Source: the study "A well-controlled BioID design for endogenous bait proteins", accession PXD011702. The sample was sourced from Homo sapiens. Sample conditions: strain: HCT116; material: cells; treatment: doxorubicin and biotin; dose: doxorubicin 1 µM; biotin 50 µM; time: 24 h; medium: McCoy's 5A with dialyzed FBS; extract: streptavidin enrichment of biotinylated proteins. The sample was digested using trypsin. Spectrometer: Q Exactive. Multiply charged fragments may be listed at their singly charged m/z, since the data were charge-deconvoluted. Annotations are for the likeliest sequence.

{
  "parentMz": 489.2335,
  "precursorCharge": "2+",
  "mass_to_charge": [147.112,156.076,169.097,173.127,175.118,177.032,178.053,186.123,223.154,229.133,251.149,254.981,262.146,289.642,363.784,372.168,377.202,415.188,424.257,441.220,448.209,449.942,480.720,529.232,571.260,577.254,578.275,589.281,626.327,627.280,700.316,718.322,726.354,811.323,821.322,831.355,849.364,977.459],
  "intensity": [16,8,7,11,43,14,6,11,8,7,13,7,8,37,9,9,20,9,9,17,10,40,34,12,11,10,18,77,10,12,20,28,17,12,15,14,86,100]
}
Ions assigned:
mz,ion
147.11,y1 +K
377.20,y3 +TE
589.28,y5 +PD
718.32,y6 +E
849.36,y7 +M
831.36,b7
700.32,y6-H2O
480.72,prec-NH3^2
977.46,prec
Sequence: KMEPDTEK
Reliability: secure
Mods: none | Calculated monoisotopic mass: 976.4535 Da | Intensity explained: 50% | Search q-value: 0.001 | From protein: E3 ubiquitin-protein ligase RBBP6 (RBBP6, Q7Z6E9) | Organism: Homo sapiens